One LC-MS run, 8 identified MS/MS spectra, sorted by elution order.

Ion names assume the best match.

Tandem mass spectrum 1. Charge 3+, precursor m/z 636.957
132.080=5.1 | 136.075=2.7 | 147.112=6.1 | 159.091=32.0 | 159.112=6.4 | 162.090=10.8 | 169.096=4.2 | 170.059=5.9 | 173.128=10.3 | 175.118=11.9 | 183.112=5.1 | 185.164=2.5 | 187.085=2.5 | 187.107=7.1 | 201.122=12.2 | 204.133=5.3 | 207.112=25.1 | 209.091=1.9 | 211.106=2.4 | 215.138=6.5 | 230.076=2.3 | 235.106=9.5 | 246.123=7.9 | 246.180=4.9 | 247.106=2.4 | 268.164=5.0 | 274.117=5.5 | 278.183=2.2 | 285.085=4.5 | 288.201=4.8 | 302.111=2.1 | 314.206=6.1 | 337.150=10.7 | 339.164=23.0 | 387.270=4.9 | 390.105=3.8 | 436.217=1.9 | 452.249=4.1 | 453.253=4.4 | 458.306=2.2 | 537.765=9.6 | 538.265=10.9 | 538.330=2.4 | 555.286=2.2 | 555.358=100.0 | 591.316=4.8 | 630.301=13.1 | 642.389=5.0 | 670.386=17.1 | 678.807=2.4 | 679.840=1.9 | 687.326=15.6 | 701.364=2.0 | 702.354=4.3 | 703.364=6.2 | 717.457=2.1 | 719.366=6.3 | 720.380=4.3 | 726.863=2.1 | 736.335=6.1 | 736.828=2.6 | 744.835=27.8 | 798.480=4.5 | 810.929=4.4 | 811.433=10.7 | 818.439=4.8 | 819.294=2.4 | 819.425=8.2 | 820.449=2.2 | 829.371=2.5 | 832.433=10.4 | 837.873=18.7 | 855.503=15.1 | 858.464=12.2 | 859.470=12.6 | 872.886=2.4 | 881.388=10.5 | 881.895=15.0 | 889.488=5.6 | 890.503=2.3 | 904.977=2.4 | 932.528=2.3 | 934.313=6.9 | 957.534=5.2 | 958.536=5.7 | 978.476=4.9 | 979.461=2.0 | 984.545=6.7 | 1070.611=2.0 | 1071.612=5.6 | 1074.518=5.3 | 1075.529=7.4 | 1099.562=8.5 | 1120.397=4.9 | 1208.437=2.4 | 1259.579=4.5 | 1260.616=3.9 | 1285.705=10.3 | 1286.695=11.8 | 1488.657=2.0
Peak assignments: Imm-Y 136.075, y1 147.112, Imm-W 159.091, y2-NH3 187.107, y2 204.133, y10 2+ 537.765, y10 2+ M+1 538.265, y12 2+ 630.301, y14-NH3 2+ 678.807, y14 2+ 687.326, y10 1074.518, b14 1259.579
Suggested sequence: TSYSPGGQGAGAQPEMWGK - 0.90
Cleavages seen: 6 of 18
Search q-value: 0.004
Order not fixed by the main ion series: T1-P5, Q8-G9, A10-P14, E15-W17

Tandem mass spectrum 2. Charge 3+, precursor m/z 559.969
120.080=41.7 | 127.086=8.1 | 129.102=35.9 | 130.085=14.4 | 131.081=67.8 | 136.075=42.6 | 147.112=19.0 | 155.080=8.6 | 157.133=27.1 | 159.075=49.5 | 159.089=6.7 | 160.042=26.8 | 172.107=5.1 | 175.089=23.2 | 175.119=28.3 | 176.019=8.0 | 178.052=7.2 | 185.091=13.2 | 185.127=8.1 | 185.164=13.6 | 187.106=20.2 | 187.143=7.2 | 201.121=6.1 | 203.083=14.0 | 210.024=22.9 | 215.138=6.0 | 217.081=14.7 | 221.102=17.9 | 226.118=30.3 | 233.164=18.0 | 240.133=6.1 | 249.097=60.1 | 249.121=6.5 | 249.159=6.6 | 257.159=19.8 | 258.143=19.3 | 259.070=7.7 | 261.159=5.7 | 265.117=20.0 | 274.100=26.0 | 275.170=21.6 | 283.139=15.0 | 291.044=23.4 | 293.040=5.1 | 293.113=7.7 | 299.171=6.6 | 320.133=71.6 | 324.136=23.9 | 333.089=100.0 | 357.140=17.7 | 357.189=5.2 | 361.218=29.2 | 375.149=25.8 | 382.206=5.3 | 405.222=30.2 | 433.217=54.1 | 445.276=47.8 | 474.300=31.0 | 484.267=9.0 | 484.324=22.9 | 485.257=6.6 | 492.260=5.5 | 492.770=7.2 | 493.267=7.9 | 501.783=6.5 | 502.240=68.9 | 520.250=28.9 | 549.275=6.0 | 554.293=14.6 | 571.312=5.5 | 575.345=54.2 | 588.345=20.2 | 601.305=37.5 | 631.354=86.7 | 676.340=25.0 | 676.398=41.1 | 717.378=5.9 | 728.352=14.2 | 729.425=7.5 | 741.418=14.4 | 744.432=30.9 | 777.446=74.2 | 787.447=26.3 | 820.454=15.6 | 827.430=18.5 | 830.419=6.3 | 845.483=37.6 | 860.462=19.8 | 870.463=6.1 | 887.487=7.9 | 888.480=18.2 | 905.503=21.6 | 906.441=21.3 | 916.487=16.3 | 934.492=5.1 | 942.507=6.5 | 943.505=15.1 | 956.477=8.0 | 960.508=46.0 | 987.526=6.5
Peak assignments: y3-H2O 2+ 172.107, y1 175.119, a2 221.102, b2 249.097, y2-NH3 257.159, GPQ internal 283.139, b3 320.133, y3 361.218, VGPQ internal 382.206, a4 405.222, b4 433.217, y4 474.300, y9-NH3 2+ 493.267, y9 2+ 501.783, b5-H2O 502.240, b5 520.250, p-NH3 3+ 554.293, y11-NH3 2+ 571.312, y5 575.345, b6-H2O 601.305, b7 676.340, y6 676.398, y7 777.446, y8-H2O 887.487, y8-NH3 888.480, y8 905.503
Suggested sequence: [Gln->pyro-Glu]-QHALSVGPQTTTLSVR - 0.99
Cleavages seen: 12 of 15
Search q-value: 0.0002
Order not fixed by the main ion series: Q1-H2, V6-G7, S14-V15
Probably mixed in: SADTLWGIQK (2+), giving y1 147.112, b2 159.075, b3 274.100, y2 275.170, b4 375.149, y4 445.276, y5 631.354, y7 845.483, y8 960.508

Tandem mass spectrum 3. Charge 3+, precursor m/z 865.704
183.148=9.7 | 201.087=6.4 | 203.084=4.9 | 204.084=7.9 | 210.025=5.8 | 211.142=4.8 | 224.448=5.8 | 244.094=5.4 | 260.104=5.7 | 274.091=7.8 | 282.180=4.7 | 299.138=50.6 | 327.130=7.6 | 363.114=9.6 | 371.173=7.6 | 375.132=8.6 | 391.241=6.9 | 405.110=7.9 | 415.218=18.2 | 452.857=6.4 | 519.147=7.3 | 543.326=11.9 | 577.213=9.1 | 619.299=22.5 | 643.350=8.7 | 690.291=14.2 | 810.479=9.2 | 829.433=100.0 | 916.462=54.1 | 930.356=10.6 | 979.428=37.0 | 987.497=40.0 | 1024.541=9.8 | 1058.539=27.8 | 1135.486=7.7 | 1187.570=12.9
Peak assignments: PL-CO internal 183.148, EA internal 201.087, b2 203.084, PL internal 211.142, NE internal 244.094, C[Carbamidomethyl]V internal 260.104, b3 363.114, PLC[Carbamidomethyl] internal 371.173, C[Carbamidomethyl]VD internal 375.132, y7 2+ 415.218, NEC[Carbamidomethyl]D internal 519.147, b5 577.213, y5 619.299, b6 690.291, y7 829.433, y8 916.462, y9 987.497, y10 1058.539, y11 1187.570
Suggested sequence: MAC[Carbamidomethyl]VDINEC[Carbamidomethyl]DEAEAASPLC[Carbamidomethyl]VNAR - 0.90
Cleavages seen: 10 of 22
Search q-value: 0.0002
Order not fixed by the main ion series: M1-A2, V4-D5, N7-A12, P17-L18, C19-R23

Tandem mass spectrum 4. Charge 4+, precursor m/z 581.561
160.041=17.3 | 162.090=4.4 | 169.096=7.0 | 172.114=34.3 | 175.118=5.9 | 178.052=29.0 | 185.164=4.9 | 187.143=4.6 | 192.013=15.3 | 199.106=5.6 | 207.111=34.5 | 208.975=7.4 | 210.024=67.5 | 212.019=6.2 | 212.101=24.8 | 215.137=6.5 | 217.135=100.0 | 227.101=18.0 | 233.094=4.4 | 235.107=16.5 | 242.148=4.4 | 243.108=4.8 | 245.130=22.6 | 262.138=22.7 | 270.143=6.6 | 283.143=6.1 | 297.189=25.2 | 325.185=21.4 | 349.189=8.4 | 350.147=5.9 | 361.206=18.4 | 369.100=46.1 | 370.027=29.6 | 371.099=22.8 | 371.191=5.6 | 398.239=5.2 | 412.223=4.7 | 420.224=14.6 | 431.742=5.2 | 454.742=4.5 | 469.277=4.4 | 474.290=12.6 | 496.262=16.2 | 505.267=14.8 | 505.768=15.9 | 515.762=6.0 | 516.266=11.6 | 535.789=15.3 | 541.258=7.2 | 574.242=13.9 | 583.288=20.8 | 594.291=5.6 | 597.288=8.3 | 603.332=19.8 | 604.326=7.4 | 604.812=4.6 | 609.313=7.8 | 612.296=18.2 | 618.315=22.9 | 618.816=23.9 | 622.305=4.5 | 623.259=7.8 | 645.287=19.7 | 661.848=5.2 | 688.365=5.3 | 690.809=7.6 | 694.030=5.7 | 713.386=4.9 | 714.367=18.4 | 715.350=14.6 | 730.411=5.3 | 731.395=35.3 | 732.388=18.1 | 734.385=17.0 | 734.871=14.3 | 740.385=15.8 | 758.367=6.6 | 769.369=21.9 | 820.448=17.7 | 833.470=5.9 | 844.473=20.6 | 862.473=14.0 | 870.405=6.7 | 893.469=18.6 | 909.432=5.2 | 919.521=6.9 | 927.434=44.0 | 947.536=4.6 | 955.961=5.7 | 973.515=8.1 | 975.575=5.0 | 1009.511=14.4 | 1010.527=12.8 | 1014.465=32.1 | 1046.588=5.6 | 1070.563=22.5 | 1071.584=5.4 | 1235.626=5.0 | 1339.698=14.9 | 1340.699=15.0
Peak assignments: PGG internal 212.101, a2 217.135, b2 245.130, y2 262.138, PAT internal 270.143, AKP internal 297.189, IPGG internal 325.185, y3 361.206, EIQ internal 371.191, KPAT internal 398.239, y4 474.290, y19 4+ 496.262, y9 2+ 535.789, PGGLSE internal 541.258, PEIQE internal 597.288, y5 603.332, b13-H2O 2+ 618.315, b13-NH3 2+ 618.816, y12-NH3 2+ 661.848, y6-H2O 713.386, y6-NH3 714.367, y6 731.395, b15 2+ 740.385, y7 844.473, y8 973.515, y9 1070.563, b13-H2O 1235.626, y12 1339.698, y12 M+1 1340.699
Suggested sequence: MIPGGLSEAKPATPEIQEIVDK - 0.90
Cleavages seen: 11 of 21
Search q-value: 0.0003
Order not fixed by the main ion series: M1-I2, G4-K10, P11-T13, D21-K22

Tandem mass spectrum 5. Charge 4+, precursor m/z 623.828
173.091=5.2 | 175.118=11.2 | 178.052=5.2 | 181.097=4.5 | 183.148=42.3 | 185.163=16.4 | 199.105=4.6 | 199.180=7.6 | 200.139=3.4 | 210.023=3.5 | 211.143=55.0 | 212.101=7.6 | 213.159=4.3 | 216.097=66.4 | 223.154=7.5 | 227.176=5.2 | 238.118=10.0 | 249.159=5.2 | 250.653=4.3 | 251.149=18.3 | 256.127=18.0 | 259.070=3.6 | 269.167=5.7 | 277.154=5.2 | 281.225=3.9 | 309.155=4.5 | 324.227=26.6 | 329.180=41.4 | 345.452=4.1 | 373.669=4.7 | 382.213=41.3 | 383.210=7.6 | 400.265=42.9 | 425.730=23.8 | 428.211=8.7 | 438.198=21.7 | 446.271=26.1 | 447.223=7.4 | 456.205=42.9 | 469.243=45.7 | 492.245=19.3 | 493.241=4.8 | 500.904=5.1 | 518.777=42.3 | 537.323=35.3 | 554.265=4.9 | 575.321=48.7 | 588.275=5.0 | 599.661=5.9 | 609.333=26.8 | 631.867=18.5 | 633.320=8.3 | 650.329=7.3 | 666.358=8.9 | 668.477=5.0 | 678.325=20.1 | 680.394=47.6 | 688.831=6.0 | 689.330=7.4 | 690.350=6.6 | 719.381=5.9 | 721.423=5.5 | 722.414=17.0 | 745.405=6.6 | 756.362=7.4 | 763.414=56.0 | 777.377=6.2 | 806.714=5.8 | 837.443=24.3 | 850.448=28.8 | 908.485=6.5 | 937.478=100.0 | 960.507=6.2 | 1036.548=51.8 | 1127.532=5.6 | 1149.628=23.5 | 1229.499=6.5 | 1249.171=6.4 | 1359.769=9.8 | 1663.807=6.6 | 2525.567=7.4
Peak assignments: TA internal 173.091, y1 175.118, PL-CO internal 183.148, LV-CO internal 185.163, LL-CO internal 199.180, PL internal 211.143, LV internal 213.159, b2 216.097, LL internal 227.176, PGT-H2O internal 238.118, LY-CO internal 249.159, PGT internal 256.127, y4 2+ 269.167, LY internal 277.154, PLL internal 324.227, b3 329.180, y6 2+ 382.213, y3 400.265, y7 2+ 425.730, PGTAE internal 456.205, y8 2+ 469.243, b4 492.245, y9 2+ 518.777, y4 537.323, y10 2+ 575.321, y11 2+ 631.867, a5 650.329, y5 666.358, b5 678.325, y12 2+ 680.394, y6-H2O 745.405, y6 763.414, y7 850.448, y8 937.478, y9 1036.548, y10 1149.628, y12 1359.769
Suggested sequence: TNLYWPGTAEPLLVSSPEHPKR - 0.99
Cleavages seen: 15 of 21
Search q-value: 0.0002
Order not fixed by the main ion series: T1-N2, P6-E10, P20-K21

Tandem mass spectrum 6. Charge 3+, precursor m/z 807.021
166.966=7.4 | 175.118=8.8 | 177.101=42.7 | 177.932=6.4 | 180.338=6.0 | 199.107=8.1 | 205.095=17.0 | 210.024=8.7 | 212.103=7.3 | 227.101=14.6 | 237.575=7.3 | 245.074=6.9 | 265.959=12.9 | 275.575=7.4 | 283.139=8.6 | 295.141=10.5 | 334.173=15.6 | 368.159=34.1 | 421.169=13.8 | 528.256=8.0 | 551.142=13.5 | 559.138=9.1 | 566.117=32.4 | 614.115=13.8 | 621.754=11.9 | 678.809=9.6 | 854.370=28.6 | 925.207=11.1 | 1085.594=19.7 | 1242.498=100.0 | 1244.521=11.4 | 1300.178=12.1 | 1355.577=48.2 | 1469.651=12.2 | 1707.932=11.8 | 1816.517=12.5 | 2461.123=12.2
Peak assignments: y1 175.118, a2 177.101, b2 205.095, ED internal 245.074, GYL internal 334.173, YFG internal 368.159, b4 421.169, y4 528.256, y10 2+ 621.754, y6 854.370, y10 1242.498, y11 1355.577
Suggested sequence: GFDTYFGYLLGSEDYYSHER - 0.90
Cleavages seen: 7 of 19
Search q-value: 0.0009
Order not fixed by the main ion series: G1-F2, D3-T4, Y5-L9, G11-D14, S17-E19

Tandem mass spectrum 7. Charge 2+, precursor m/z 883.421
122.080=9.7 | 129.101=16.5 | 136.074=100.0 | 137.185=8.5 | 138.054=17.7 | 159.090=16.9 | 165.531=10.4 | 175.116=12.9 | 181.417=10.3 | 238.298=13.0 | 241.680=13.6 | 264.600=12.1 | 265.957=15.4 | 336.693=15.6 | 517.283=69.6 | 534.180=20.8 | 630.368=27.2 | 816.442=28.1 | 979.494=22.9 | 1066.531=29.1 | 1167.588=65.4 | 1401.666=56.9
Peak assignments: Imm-Y 136.074, Imm-W 159.090, y1 175.116, y4 517.283, y5 630.368, y6 816.442, y7 979.494, y8 1066.531, y9 1167.588, y11 1401.666
Suggested sequence: GSGYSFTSYWIGWVR - 0.90
Cleavages seen: 8 of 14
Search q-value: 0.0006
Order not fixed by the main ion series: G1-Y4, S5-F6, G12-V14

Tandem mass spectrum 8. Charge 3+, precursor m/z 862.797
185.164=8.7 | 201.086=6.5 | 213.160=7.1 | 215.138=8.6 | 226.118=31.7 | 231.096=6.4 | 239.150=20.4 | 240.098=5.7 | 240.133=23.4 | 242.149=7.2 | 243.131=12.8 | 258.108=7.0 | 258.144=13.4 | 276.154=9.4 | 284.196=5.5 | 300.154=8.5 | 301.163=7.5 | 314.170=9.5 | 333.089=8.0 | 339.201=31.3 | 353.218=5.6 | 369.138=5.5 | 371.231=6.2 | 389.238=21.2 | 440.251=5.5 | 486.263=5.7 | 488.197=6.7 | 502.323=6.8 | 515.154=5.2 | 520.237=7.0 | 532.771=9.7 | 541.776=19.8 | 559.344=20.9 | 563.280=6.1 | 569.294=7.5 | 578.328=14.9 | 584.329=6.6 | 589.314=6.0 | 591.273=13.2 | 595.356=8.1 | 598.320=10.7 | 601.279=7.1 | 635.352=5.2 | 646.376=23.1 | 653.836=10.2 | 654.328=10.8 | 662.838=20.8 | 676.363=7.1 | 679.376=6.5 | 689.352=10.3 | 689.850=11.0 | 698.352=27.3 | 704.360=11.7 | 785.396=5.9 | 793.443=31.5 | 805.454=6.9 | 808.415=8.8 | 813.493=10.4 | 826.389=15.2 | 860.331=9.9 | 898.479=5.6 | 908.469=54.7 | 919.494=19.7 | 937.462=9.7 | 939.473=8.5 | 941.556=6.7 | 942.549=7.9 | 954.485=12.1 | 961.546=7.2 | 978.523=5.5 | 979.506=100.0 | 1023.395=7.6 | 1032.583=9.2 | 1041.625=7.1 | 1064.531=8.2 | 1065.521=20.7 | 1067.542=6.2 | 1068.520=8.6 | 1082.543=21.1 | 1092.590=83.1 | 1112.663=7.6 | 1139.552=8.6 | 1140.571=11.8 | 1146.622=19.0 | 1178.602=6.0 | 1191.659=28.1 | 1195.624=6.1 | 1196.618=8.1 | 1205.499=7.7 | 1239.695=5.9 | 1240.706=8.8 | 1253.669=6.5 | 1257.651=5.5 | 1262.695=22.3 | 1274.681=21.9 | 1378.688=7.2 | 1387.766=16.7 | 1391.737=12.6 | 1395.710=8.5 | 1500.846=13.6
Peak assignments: VI-CO internal 185.164, EA internal 201.086, VI internal 213.160, IT internal 215.138, PQ internal 226.118, TE internal 231.096, b2-H2O 239.150, EQ-H2O internal 240.098, b2-NH3 240.133, QI internal 242.149, LE internal 243.131, EQ internal 258.108, y2-H2O 258.144, y2 276.154, AVI internal 284.196, EAV internal 300.154, LEA internal 314.170, PQI internal 339.201, y3-H2O 371.231, y3 389.238, PQIT internal 440.251, TEEQ internal 488.197, y4 502.323, b9-H2O 2+ 532.771, b9 2+ 541.776, y5 559.344, PQITE internal 569.294, b5-NH3 578.328, b10-H2O 2+ 589.314, b5 595.356, b10 2+ 598.320, y6 646.376, b11-H2O 2+ 653.836, b11-NH3 2+ 654.328, b11 2+ 662.838, b6-NH3 679.376, b12-H2O 2+ 689.352, b12-NH3 2+ 689.850, b12 2+ 698.352, y7 793.443, b7-NH3 808.415, y8 908.469, b8-NH3 937.462, b8 954.485, y9 979.506, b9-H2O 1064.531, b9-NH3 1065.521, b9 1082.543, y10 1092.590, b10-NH3 1178.602, y11 1191.659, b10 1195.624, b10 M+1 1196.618, y12 1262.695, b12-NH3 1378.688, y13 1391.737, b12 1395.710
Suggested sequence: QKPQITEEQLEAVIADFSGLLEK - 0.99
Cleavages seen: 15 of 22
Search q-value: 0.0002
Order not fixed by the main ion series: Q1-I5, T6-E8, E22-K23

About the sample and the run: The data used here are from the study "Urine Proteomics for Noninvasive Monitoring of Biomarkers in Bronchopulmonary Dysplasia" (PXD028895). The sample analysed here came from Homo sapiens. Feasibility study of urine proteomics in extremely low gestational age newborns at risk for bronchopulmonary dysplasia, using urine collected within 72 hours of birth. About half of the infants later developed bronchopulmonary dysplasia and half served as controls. Sample conditions: material: urine; time: within 72 hours of birth; extract: MStern Blotting tryptic digest. The protease used was trypsin. Acquisition: HCD on Q Exactive.